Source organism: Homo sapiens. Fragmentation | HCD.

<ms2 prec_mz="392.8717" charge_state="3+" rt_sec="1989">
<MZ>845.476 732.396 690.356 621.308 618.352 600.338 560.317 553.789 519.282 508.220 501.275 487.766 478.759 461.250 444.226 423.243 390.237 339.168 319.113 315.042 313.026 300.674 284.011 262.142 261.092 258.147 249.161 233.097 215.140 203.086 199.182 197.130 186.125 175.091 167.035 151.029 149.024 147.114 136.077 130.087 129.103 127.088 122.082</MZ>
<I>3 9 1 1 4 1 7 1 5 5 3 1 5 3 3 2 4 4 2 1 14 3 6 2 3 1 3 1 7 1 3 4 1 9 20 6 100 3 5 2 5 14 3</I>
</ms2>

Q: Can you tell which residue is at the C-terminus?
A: Lysine (K).

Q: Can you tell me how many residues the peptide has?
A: Peptide length = 10 residues.

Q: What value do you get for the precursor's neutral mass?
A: Take the m/z, subtract 1.00728, multiply what remains by 3, and you get 1175.593 Da.

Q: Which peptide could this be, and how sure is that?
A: AMEINVEKDK
Reliability: firm

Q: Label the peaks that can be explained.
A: 147.114: y(1); 262.142: y(2); 390.237: y(3); 519.282: y(4); 618.352: y(5); 732.396: y(6); 845.476: y(7); 423.243: y(7)(2+); 487.766: y(8)(2+); 203.086: b(2); 129.103: y(1)-H2O; 130.087: y(1)-NH3; 501.275: y(4)-H2O; 600.338: y(5)-H2O; 300.674: y(5)-H2O(2+); 478.759: y(8)-H2O(2+); 175.091: a(2)

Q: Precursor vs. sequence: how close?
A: The theoretical value, m/z 392.8692, yields a relative error of +6.5 ppm.

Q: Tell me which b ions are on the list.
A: b2.

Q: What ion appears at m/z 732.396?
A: Ion y(6) is the peak at m/z 732.396: the last 6 residues (NVEKDK), charge 1+.